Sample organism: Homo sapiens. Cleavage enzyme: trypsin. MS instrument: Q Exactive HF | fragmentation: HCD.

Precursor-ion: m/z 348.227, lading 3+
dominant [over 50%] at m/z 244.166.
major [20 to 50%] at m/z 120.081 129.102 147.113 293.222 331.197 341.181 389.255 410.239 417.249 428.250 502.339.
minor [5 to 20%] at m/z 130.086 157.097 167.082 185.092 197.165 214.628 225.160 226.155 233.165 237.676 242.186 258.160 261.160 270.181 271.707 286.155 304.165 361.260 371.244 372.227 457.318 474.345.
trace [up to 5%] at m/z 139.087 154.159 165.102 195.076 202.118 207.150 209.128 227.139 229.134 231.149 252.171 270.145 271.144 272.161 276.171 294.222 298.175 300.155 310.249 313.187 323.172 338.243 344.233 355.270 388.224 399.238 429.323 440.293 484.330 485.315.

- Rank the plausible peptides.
  1. LKFIIPSPK (0.99)

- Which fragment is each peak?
  147.11 = y1, 244.17 = y2, 331.20 = y3, 428.25 = y4, 214.63 = y4^2, 242.19 = b2, 389.26 = b3, 502.34 = b4, 129.10 = y1-18, 130.09 = y1-17, 226.16 = y2-18, 227.14 = y2-17, 313.19 = y3-18, 157.10 = y3-18^2, 410.24 = y4-18, 225.16 = b2-17, 371.24 = b3-18, 372.23 = b3-17, 484.33 = b4-18, 485.32 = b4-17, 361.26 = a3, 474.35 = a4, 167.08 = int PS-18, 185.09 = int PS, 233.17 = int FI-28, 261.16 = int FI, 276.17 = int KF, 298.18 = int IPS, 120.08 = imm F